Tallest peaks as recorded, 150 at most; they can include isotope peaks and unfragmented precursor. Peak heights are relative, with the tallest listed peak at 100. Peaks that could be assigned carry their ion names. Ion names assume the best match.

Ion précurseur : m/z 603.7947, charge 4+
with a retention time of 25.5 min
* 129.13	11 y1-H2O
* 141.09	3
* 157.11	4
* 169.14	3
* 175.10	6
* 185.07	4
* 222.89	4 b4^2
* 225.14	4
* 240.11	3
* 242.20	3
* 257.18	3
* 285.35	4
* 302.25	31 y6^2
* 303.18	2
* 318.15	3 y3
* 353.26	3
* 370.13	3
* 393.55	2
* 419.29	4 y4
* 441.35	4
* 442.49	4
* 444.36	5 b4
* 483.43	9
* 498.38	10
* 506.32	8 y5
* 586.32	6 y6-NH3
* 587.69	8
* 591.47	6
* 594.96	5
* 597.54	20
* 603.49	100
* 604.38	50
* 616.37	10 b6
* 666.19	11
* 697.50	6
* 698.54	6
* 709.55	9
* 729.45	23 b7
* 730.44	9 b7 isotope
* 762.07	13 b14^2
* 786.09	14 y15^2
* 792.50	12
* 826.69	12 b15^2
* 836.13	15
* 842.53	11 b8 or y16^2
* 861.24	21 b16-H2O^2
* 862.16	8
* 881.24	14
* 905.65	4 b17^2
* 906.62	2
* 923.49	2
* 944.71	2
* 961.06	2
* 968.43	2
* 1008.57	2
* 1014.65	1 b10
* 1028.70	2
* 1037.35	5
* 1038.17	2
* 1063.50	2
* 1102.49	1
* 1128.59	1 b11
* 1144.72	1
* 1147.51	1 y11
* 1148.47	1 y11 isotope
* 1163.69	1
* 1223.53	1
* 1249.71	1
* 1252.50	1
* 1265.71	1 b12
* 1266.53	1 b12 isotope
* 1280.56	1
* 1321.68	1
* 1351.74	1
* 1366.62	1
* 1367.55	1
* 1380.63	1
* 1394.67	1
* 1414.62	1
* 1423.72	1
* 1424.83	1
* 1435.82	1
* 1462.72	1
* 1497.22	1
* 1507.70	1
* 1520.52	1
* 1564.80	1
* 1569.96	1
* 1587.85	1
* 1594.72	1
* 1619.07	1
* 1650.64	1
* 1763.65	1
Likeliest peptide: KTLTDGLLDGNHEQESAPSTNGK, very strong
Elemental formula: C99H162N30O40
Theoretical neutral mass: 2411.1565 Da
Source protein: Liprin-alpha 1 (Ppfia1, B8QI33)
Location: 214-236
Species: Mus musculus
Neutral mass: 2411.150 Da

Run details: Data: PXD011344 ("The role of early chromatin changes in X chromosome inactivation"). The sample originates from Mus musculus. Protein digestion was performed with trypsin. Mass spectrometer: Orbitrap Fusion. Fragmentation method: HCD. Low-resolution MS/MS; allow 0.5 m/z on fragment masses.